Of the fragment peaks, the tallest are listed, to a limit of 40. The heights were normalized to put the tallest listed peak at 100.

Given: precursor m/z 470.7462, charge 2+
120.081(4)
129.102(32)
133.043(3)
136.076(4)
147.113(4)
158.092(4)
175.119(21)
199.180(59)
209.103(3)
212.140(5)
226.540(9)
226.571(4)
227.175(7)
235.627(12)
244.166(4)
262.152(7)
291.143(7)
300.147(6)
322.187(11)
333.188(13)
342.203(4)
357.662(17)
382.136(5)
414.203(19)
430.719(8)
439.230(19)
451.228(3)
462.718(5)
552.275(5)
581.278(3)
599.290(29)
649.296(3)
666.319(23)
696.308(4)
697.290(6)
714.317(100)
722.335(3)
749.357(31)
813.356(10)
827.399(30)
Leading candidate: IIDEHASR - 0.99
Modified residues: none | Formula: C39H65N13O14 | Monoisotopic mass: 939.4774 Da | Matched intensity: 65% | Bond coverage: 7 of 7 | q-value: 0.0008 | Protein: CotH protein (Ferpe_1819, H9UEC7) | Position in protein: 469-476 | Precursor neutral mass: 939.478 Da | Residues whose order the peaks leave open: none
What each peak is: 158.092 y1-NH3, 175.119 y1, 199.180 a2, 209.103 HA internal, 227.175 b2, 235.627 y4^2, 262.152 y2, 291.143 y5-H2O^2, 300.147 y5^2, 333.188 y3, 342.203 b3, 357.662 y6^2, 382.136 DEH internal, 414.203 y7^2, 581.278 y5-H2O, 599.290 y5, 696.308 y6-H2O, 697.290 y6-NH3, 714.317 y6, 827.399 y7

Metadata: Origin (species): Fervidobacterium pennivorans DSM 9078. Experimental condition: strain: DSM 9078; genome: CP003260. Protease: trypsin. Note that the instrument was Orbitrap Exploris 480.